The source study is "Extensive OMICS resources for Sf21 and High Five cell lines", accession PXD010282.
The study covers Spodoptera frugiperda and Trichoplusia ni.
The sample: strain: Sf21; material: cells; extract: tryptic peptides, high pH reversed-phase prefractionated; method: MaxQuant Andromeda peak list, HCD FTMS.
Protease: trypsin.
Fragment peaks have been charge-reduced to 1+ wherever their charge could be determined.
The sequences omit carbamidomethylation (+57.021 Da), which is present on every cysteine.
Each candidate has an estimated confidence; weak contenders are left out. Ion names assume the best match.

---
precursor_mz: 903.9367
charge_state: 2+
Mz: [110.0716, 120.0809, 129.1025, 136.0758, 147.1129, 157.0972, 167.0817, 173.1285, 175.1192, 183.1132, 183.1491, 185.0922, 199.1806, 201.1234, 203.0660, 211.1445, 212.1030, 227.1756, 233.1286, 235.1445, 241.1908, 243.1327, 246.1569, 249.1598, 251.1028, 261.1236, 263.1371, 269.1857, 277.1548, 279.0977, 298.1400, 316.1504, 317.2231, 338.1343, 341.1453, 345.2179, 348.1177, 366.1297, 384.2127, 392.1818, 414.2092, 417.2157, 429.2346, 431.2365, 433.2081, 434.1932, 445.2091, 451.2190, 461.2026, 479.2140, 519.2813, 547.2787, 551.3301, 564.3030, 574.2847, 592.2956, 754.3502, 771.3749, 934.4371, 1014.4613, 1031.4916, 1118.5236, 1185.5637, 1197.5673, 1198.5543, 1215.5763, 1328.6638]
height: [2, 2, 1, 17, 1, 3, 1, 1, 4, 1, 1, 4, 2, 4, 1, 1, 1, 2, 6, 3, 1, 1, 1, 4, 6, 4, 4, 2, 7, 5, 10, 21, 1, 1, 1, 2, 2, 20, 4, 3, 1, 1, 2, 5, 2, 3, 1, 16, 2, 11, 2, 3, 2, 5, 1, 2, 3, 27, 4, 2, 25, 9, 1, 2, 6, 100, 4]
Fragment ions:
y1 +R	175.1192
y2 +A	246.1569
y4 +NA	431.2365
y7 +PNE	771.3749
y8 +Y	934.4371
y9 +P	1031.4916
y10 +S	1118.5236
y11 +P	1215.5763
y12 +L	1328.6638
b2 +LS	201.1234
b3 +D	316.1504
b4 +Y	479.2140
b5 +L	592.2956
y4-NH3	414.2092
y7-NH3	754.3502
y9-NH3	1014.4613
y11-H2O	1197.5673
y11-NH3	1198.5543
b2-H2O	183.1132
b3-H2O	298.1400
b4-H2O	461.2026
b5-H2O	574.2847
a2	173.1285
a4	451.2190
a5	564.3030
int PS-CO	157.0972
int PS-H2O	167.0817
int LP-CO	183.1491
int PS	185.0922
int SD	203.0660
int LP	211.1445
int PN	212.1030
int PY-CO	233.1286
int YL-CO	249.1598
int DY-CO	251.1028
int PY	261.1236
int YL	277.1548
int DY	279.0977
int PNE	341.1453
int SDY-H2O	348.1177
int SDY	366.1297
int DYL	392.1818
int PSPY	445.2091
immonium Y	136.0758
Peptide matches: {"LSDYLPSPYPNENAAR": "high, 99%"}
Modifications: none; Molecular formula: C80H119N21O27; Mass error: +0.2 ppm; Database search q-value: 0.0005; Precursor neutral mass: 1805.859 Da; Order taken from the database: L1-S2, P10-E12, N13-A14